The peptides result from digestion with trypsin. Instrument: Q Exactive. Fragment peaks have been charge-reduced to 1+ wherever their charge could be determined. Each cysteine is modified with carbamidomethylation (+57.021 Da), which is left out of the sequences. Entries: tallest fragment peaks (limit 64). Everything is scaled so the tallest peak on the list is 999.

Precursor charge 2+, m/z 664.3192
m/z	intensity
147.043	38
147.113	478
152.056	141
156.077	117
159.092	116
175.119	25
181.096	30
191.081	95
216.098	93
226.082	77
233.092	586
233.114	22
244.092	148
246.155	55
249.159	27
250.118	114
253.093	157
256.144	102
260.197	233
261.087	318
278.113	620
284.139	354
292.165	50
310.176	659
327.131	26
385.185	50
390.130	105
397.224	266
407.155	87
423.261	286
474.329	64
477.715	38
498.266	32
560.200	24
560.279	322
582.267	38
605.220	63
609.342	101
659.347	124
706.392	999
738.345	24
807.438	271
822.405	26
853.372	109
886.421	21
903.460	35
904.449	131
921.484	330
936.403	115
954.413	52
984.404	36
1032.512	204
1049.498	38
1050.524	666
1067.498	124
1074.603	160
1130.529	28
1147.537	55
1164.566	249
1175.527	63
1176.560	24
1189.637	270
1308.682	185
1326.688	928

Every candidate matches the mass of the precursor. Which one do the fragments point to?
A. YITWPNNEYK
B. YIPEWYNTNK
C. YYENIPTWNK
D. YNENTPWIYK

D, which is YNENTPWIYK. Matches (b and y ions) = 3 for A, 5 for B, 4 for C and 11 for D.

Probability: 99%
Peak annotations: y1 = 147.11, y2 = 310.18, y3 = 423.26, y4 = 609.34, y5 = 706.39, y6 = 807.44, y7 = 921.48, y8 = 1050.52, y9 = 1164.57, b2 = 278.11, b3 = 407.16, y2-H2O = 292.17, y7-NH3 = 904.45, y8-H2O = 1032.51, y9-NH3 = 1147.54, b2-NH3 = 261.09, b3-NH3 = 390.13, b5-NH3 = 605.22, a2 = 250.12, internal NT = 216.10, internal NE-H2O = 226.08, internal NE = 244.09, internal PW-CO = 256.14, internal PW = 284.14, internal TPW = 385.19, internal PWI = 397.22, W immonium = 159.09